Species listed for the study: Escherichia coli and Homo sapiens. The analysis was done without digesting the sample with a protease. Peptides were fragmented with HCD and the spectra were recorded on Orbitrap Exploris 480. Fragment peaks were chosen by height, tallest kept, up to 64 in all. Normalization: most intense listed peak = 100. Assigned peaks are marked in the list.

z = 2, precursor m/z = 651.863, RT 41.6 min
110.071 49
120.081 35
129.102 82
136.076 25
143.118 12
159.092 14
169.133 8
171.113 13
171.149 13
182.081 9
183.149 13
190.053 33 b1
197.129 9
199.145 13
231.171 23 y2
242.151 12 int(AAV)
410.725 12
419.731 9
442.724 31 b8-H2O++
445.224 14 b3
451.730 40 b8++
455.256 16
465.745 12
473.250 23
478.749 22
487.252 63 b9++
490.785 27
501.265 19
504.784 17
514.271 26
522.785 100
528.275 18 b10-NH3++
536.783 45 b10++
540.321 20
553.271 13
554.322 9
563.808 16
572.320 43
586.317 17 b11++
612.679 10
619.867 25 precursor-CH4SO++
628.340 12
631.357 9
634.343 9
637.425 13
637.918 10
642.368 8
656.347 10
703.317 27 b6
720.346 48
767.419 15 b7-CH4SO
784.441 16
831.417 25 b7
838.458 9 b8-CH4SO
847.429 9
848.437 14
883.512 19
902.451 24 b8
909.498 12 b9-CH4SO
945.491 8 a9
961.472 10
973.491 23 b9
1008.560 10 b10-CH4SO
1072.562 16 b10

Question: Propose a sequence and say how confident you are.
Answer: [Acetyl]-M[Oxidation]VRSGNKAAVVL
Match confidence: 0.99

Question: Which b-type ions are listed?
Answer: b1, b3, b6, b7, b8, b9, b10 and b11.

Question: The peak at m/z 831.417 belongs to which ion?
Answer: m/z 831.417 is due to b7, that is, the first 7 residues (MVRSGNK), charge 1+.